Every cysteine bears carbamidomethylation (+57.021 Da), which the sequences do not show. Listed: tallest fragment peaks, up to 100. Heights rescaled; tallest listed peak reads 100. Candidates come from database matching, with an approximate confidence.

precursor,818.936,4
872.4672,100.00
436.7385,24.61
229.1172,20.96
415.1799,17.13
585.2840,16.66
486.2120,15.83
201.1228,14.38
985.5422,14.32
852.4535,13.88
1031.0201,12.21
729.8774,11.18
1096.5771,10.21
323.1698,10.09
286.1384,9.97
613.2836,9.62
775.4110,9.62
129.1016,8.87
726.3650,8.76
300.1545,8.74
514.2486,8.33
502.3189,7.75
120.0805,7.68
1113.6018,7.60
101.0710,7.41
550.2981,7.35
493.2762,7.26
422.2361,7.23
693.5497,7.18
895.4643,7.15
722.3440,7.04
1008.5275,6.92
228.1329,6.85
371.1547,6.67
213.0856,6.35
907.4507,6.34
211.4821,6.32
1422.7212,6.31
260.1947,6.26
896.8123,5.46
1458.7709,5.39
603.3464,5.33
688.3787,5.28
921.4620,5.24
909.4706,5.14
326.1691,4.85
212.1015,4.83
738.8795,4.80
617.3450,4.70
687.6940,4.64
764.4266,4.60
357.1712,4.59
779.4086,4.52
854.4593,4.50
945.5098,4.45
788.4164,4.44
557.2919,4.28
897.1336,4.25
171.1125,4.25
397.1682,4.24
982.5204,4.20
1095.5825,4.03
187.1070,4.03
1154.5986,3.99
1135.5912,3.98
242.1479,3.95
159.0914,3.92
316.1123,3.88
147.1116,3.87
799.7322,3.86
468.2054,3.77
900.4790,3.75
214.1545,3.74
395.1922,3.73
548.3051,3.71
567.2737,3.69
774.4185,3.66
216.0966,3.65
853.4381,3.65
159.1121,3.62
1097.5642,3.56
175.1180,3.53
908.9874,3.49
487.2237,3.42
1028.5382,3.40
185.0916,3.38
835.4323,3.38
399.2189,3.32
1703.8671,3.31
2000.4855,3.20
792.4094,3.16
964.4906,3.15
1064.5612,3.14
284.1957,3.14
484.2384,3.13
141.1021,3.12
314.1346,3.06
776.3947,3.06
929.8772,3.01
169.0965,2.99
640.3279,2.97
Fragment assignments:
y1 +K: 147.11
y2 +L: 260.19
y4 +LE: 502.32
y5 +D: 617.35
y6 +A: 688.38
y7 +S: 775.41
y8 +P: 872.47
y8^2: 436.74
y9 +L: 985.54
y9^2: 493.28
y10 +Q: 1113.60
y14^2: 764.43
y25^3: 896.81
b2 +VE: 229.12
b3 +A: 300.15
b4 +D: 415.18
b5 +V: 514.25
b6 +A: 585.28
b9 +PPQ: 907.45
b20^2: 1031.02
y1-18: 129.10
y8-18: 854.46
y10-18: 1095.58
y10-17: 1096.58
y10-18^2: 548.31
b4-18: 397.17
b6-18: 567.27
b22-18^2: 1135.59
a2: 201.12
a6: 557.29
int AP-28: 141.10
int SV-28: 159.11
int AP: 169.10
int VA: 171.11
int PS: 185.09
int SV: 187.11
int PD: 213.09
int QL-28: 214.15
int QV: 228.13
int QL: 242.15
int ADV: 286.14
int TPD: 314.13
int EAD: 316.11
int PPQ: 323.17
int PDL: 326.17
int ADVA: 357.17
int PSAD: 371.15
int PPQV: 422.24
int PSADL: 484.24
int PPQVQ: 550.30
int PSADLE: 613.28
int PDLSVQ: 640.33
imm. Q: 101.07
y25^3 isotope: 897.13
y10-17 isotope: 1097.56
Top candidate: VEADVAPPQVQGDLKTPDLSVQLPSADLELK (very high)
Mods: none
Molecular formula: C144H238N36O50
Calculated mass: 3271.7188 Da
Bond coverage: 17 of 30
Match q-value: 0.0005
From protein: AHNAK nucleoprotein 2 (Ahnak2, A0A7N9VR94)
Organism: Mus musculus
Order not fixed by the main ion series: V1-E2, P7-Q9, V10-P17, D18-S20, L28-E29

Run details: Organisms in this study: Mus musculus and Rattus norvegicus. Sample details: material: brain plasma membrane-enriched fraction; genotype: TRPC1 knockout; treatment: affinity purification with anti-TRPC1 antibodies (1A+1B); extract: solubilised in ComplexioLyte CL-91. Digested with trypsin.